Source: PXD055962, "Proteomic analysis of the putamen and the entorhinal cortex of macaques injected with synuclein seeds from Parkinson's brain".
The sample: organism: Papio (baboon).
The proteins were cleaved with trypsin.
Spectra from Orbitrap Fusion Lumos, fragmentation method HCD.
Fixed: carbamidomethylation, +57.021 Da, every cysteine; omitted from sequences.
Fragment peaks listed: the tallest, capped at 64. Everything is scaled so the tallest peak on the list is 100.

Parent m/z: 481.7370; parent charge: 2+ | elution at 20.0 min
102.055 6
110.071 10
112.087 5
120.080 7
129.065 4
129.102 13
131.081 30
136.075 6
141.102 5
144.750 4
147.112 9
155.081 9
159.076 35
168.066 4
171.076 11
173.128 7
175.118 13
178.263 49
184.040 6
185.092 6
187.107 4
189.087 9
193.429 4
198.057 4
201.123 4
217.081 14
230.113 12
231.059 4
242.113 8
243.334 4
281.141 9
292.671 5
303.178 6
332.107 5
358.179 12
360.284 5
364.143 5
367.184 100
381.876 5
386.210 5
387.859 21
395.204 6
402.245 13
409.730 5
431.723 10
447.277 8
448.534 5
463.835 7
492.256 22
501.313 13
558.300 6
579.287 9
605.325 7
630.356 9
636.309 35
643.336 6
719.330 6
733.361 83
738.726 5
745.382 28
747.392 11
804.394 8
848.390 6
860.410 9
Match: SAAPGSPGYR (99%)
Chemical formula: C41H63N13O14
Calculated monoisotopic mass: 961.4617 Da
Precursor error: -2.4 ppm
Explained intensity: 51%
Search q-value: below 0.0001
Measured neutral mass: 961.459 Da
Order not shown by the fragments: S1-A2, G8-Y9
Marked peaks: 112.087 immonium R-NH3; 131.081 a2; 136.075 immonium Y; 155.081 int(PG); 159.076 b2; 175.118 y1; 185.092 int(SP); 230.113 b3; 242.113 int(PGS); 281.141 y5-H2O++; 358.179 y7-H2O++; 367.184 y7++; 395.204 y3; 492.256 y4; 579.287 y5; 636.309 y6; 733.361 y7; 804.394 y8